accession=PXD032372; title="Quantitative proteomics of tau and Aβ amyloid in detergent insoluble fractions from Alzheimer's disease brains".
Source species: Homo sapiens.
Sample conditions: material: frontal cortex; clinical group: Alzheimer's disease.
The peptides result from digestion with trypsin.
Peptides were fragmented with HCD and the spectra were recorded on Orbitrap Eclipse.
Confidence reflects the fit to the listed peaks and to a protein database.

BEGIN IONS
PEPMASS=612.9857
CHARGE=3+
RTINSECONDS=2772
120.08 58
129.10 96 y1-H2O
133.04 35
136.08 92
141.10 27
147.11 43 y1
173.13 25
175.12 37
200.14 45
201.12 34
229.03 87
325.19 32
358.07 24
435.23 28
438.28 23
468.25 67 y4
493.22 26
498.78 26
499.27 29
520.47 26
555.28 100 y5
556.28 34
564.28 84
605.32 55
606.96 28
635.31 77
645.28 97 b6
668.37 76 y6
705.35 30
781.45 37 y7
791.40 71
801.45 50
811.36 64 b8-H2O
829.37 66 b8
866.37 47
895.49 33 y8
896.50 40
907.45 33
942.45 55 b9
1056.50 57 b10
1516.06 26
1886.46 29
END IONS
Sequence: KGQDSEPSLNLLSPHSK
Posterior probability: 0.99
Elemental formula: C78H129N23O28 | Monoisotopic mass: 1835.9377 Da | Precursor mass error: -1.3 ppm | Matched intensity: 39% | Bonds covered: 8 of 16 | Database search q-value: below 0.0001 | Protein: Transcription factor HIVEP2 (HIVEP2, P31629) | Precursor neutral mass: 1835.935 Da | Residues the ladder does not order: K1-E6, P7-S8, P14-S16